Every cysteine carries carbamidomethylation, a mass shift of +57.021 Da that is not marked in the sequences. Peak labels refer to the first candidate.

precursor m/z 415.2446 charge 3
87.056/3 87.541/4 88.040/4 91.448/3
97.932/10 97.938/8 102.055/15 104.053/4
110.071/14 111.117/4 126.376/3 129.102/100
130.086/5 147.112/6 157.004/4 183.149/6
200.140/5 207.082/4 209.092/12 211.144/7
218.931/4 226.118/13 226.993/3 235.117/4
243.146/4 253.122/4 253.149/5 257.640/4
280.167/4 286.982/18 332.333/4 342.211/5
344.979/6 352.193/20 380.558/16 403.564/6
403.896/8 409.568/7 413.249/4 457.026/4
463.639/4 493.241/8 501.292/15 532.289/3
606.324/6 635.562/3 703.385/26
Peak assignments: y1-H2O (129.102) | y6 (703.385) | y6²⁺ (352.193) | y9²⁺ (501.292) | b2-NH3 (226.118) | y4 (493.241) | precursor-NH3³⁺ (409.568) | y5 (606.324) | y1 (147.112) | y1-NH3 (130.086) | b3 (342.211) | b2 (243.146) | b4 (413.249) | imm M (104.053) | a1 (87.056)
Possible peptides:
1. NKVAKPLMNTK: 99%
Modifications: none; Formula: C54H98N16O15S; Monoisotopic mass: 1242.7118 Da; Intensity explained: 53%; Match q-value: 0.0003; Species: Nematostella vectensis

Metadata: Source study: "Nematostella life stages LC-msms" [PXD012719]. Taxonomy: Nematostella vectensis. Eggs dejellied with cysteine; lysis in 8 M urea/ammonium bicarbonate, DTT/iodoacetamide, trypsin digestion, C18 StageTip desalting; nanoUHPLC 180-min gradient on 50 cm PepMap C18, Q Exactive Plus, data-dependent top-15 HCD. Peptides were generated by digestion with trypsin. Ion dissociation was performed by HCD.